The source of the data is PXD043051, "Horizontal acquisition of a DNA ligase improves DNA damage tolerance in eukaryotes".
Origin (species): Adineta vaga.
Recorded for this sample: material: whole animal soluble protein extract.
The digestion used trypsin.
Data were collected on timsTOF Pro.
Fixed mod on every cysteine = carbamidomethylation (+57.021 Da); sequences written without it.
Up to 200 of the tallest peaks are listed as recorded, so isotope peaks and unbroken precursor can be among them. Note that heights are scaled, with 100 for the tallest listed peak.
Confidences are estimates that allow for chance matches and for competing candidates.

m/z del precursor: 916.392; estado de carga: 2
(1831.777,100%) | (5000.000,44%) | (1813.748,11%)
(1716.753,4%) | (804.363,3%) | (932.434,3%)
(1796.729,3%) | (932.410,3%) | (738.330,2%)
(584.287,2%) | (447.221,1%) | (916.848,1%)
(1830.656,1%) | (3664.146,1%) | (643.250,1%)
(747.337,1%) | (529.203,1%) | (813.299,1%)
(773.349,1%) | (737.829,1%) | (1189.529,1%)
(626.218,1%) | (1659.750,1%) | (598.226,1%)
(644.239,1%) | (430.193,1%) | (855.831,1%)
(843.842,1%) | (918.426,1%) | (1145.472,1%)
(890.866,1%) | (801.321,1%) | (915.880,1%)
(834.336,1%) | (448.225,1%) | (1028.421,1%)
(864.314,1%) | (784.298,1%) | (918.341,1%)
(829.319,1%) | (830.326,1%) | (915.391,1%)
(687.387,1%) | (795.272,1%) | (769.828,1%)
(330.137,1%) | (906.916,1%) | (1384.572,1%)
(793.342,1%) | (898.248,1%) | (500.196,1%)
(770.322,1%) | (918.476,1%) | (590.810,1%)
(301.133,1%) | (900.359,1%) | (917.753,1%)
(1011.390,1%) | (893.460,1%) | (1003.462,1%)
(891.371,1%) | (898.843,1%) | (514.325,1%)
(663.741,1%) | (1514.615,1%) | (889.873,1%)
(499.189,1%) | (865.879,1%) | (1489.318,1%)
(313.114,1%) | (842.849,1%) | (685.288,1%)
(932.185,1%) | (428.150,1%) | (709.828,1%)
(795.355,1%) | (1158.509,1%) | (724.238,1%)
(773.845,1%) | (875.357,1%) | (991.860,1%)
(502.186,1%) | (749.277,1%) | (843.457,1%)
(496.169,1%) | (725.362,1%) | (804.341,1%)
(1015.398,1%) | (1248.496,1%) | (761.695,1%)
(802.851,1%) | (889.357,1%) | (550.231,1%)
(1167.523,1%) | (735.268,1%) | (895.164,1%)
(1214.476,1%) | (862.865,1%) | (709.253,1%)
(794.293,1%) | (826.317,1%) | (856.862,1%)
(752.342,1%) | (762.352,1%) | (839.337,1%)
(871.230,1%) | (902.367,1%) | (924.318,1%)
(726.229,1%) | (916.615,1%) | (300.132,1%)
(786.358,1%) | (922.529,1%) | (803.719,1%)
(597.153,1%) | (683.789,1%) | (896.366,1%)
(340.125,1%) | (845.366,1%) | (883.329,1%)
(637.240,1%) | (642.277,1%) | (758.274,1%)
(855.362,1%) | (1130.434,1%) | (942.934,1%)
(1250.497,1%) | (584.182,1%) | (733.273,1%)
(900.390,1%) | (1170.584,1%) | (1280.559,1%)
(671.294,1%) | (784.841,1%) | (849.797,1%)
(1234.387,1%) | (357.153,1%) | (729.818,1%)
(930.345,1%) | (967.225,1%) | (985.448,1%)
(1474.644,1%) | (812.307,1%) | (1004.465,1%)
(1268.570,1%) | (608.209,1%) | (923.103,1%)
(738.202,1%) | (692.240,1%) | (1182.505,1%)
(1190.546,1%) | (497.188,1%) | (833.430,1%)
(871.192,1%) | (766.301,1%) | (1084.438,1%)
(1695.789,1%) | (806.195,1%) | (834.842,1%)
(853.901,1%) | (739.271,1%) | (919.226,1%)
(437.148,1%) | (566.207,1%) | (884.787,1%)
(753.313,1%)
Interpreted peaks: parent at 1831.777 | y17 at 1716.753 | y7 at 804.363 | y8 at 932.434 | y13 2+ iso1 at 738.330 | y5 at 584.287 | y4 at 447.221 | b8 at 643.250 | y6 at 747.337 | b7 at 529.203 | y14 2+ at 773.349 | y13 2+ at 737.829 | y10 at 1189.529 | b8-NH3 at 626.218 | y16 at 1659.750 | y4-NH3 at 430.193 | b17-H2O 2+ at 834.336 | y4 iso1 at 448.225 | b11 at 1028.421 | b9 at 829.319 | b9 iso1 at 830.326 | y15-NH3 2+ at 793.342 | b10 at 900.359 | b11-NH3 at 1011.390 | y9 at 1003.462 | y14 2+ iso1 at 773.845 | b13 at 1248.496 | y7-H2O at 786.358 | b5-H2O at 340.125 | b10-NH3 at 883.329 | y9-H2O at 985.448 | y13 at 1474.644 | b9-NH3 at 812.307 | y9 iso1 at 1004.465 | b17-H2O 2+ iso1 at 834.842
ID: DGGGAGNNWAQGYHQGDK [0.90]
Modified residues: none
Molecular formula: C76H106N26O28
Calculated monoisotopic mass: 1830.7670 Da
Cleavages seen: 12 of 17
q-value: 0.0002
Precursor neutral mass: 1830.769 Da